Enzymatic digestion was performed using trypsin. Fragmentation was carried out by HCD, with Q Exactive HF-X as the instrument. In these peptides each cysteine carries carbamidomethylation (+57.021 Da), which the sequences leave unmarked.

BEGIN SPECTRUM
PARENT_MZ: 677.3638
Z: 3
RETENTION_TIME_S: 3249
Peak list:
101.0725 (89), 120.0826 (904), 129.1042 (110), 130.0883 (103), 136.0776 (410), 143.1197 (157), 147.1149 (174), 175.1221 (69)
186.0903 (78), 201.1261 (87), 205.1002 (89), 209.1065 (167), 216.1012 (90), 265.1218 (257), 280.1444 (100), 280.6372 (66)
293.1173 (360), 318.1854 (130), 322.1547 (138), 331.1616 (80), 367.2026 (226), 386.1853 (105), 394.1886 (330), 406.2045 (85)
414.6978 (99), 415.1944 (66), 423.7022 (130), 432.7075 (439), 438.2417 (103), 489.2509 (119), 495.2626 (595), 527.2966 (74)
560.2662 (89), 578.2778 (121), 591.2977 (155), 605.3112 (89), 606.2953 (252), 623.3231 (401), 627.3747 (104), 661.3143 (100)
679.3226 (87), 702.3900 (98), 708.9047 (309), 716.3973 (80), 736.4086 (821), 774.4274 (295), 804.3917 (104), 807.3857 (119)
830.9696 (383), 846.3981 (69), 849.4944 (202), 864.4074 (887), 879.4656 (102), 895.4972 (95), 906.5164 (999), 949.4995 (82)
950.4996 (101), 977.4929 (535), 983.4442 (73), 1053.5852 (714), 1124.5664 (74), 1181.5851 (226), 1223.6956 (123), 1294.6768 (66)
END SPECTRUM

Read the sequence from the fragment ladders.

The precursor appears at m/z 677.3638 with charge 3+; its neutral mass is 2029.070 Da.

y series from the C-terminal end, starting value H2O + H+ (19.018):
y1 147.1149: +128.0971 = K
y3 367.2026: +220.0877 = possibly G + Y (order not shown)
y4 438.2417: +71.0391 = A
y5 495.2626: +57.0209 = G
y6 623.3231: +128.0605 = Q
y7 736.4086: +113.0855 = L/I
y8 849.4944: +113.0858 = L/I
y9 906.5164: +57.0220 = G
y10 1053.5852: +147.0688 = F
y12 1223.6956: +170.1104 = possibly A + V, or G + L/I (order not shown)
Delta mass, final y ion to intact peptide (MH+): 806.38 = a gap that this step does not resolve

b ladder, read from the N-terminal end, beginning with a proton (1.007):
b2 209.1065: +208.0992 = possibly A + H (order not shown)
b3 280.1444: +71.0379 = A
b4 394.1886: +114.0442 = N
b6 578.2778: +184.0892 = possibly P + S (order not shown)
b7 679.3226: +101.0448 = T
b8 807.3857: +128.0631 = Q
b9 864.4074: +57.0217 = G
b10 977.4929: +113.0855 = L/I
b11 1124.5664: +147.0735 = F
b12 1181.5851: +57.0187 = G
b13 1294.6768: +113.0917 = L/I

Combined: [208.0992 Da]AN[184.0892 Da]TQGLFGLLQGA[220.0877 Da]K. These steps give only the mass of each gap. Leu and Ile weigh the same, so both are written L.

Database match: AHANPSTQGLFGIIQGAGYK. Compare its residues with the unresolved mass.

- AH: calculated 208.096, observed 208.0992
- PS: calculated 184.085, observed 184.0892
- GY: calculated 220.085, observed 220.0877
Whole peptide: calculated 2029.038 Da, measured 2029.070.

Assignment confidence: 99%
Ions assigned:
mz,ion
147.1149,y1
367.2026,y3
438.2417,y4
495.2626,y5
623.3231,y6
736.4086,y7
849.4944,y8
906.5164,y9
1053.5852,y10
527.2966,y10^2+
1223.6956,y12
209.1065,b2
280.1444,b3
394.1886,b4
578.2778,b6
679.3226,b7
807.3857,b8
864.4074,b9
432.7075,b9^2+
977.4929,b10
489.2509,b10^2+
1124.5664,b11
1181.5851,b12
591.2977,b12^2+
1294.6768,b13
129.1042,y1-H2O
130.0883,y1-NH3
606.2953,y6-NH3
560.2662,b6-H2O
280.6372,b6-H2O^2+
661.3143,b7-H2O
331.1616,b7-H2O^2+
846.3981,b9-H2O
423.7022,b9-H2O^2+
949.4995,a10
186.0903,int AN
205.1002,int FG
318.1854,int GLF
101.0725,immonium Q
120.0826,immonium F
136.0776,immonium Y